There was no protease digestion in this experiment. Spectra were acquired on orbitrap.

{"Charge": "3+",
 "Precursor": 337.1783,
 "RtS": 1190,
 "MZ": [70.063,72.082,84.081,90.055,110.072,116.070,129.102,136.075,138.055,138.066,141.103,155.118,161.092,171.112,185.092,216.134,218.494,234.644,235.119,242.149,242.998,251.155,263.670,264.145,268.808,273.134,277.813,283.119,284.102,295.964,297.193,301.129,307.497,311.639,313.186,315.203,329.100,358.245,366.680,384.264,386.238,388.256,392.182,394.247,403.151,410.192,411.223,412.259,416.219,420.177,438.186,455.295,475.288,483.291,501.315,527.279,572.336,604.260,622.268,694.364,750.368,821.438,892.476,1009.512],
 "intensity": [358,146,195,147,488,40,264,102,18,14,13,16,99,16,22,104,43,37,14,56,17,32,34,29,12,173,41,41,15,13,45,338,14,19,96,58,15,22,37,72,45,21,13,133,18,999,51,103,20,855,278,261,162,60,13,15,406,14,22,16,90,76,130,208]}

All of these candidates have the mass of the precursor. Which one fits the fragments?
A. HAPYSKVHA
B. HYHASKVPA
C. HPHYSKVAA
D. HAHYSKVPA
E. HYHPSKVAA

Chosen: E (HYHPSKVAA). Tally of matched b and y ions: 1 for A, 5 for B, 8 for C, 2 for D and 10 for E.

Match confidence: confident
Labelled peaks:
70.06 → Imm-P
72.08 → Imm-V
84.08 → Imm-K-NH3
90.06 → y1
110.07 → Imm-H
136.08 → Imm-Y
161.09 → y2
171.11 → internal-VA
185.09 → internal-PS
216.13 → internal-SK
235.12 → internal-HP
242.15 → y3-H2O
273.13 → a2
283.12 → b2-H2O
297.19 → internal-SKV-H2O
301.13 → b2
311.64 → b5^2+
313.19 → internal-PSK
315.20 → internal-SKV
366.68 → b6-H2O^2+
386.24 → internal-SKVA
388.26 → y4
410.19 → a3
416.22 → b7-H2O^2+
420.18 → b3-H2O
438.19 → b3
475.29 → y5
483.29 → internal-PSKVA
572.34 → y6
604.26 → b5-H2O
622.27 → b5
750.37 → b6